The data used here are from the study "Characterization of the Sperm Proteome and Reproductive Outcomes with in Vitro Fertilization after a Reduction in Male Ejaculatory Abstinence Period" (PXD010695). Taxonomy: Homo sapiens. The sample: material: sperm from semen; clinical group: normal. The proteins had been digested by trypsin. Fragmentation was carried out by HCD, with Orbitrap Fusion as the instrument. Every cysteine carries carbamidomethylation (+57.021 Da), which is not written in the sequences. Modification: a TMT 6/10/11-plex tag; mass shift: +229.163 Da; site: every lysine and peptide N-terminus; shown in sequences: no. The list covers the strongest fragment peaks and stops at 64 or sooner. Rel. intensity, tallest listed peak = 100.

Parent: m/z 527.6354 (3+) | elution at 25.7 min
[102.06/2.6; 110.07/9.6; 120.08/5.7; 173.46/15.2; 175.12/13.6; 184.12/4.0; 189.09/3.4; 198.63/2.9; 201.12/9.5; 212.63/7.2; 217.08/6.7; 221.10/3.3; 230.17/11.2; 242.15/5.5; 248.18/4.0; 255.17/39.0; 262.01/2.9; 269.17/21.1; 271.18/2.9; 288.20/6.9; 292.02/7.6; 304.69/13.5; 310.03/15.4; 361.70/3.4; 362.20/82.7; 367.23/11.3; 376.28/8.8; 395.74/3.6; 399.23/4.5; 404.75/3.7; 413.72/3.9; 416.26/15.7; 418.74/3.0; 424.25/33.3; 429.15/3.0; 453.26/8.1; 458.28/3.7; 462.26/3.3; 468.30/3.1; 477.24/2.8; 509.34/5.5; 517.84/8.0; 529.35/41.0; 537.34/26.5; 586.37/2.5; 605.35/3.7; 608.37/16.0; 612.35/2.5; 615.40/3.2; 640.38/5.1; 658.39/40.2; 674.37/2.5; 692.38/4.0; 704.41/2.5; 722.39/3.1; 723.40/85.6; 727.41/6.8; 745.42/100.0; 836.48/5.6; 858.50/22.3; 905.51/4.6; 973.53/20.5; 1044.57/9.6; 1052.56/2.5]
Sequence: HGLADLSELQLR 99%
Mods: only the fixed ones
Molecular formula: C66[13C]4H118N19[15N]O21
Monoisotopic mass: 1579.8885 Da
Precursor error: -2.6 ppm
Intensity explained: 80%
Cleavages seen: 11 of 11
From protein: Probable E3 ubiquitin-protein ligase HERC1 (HERC1, Q15751)
Organism: Homo sapiens
Order not fixed by the main ion series: none
Ions assigned: [(102.06, "imm. E"), (110.07, "imm. H"), (175.12, "y1"), (184.12, "b1²⁺"), (189.09, "internal-SE-CO"), (201.12, "internal-LS"), (212.63, "b2²⁺"), (217.08, "internal-SE"), (230.17, "tag ion"), (242.15, "internal-LQ"), (269.17, "b3²⁺"), (271.18, "y2-NH3"), (288.20, "y2"), (304.69, "b4²⁺"), (362.20, "b5²⁺"), (367.23, "b1"), (399.23, "y3-NH3"), (416.26, "y3"), (418.74, "b6²⁺"), (424.25, "b2"), (453.26, "b7-H2O²⁺"), (462.26, "b7²⁺"), (509.34, "a3"), (529.35, "y4"), (537.34, "b3"), (608.37, "b4"), (640.38, "y5-H2O"), (658.39, "y5"), (723.40, "b5"), (727.41, "y6-H2O"), (745.42, "y6"), (836.48, "b6"), (858.50, "y7"), (905.51, "b7-H2O"), (973.53, "y8"), (1044.57, "y9"), (1052.56, "b8")]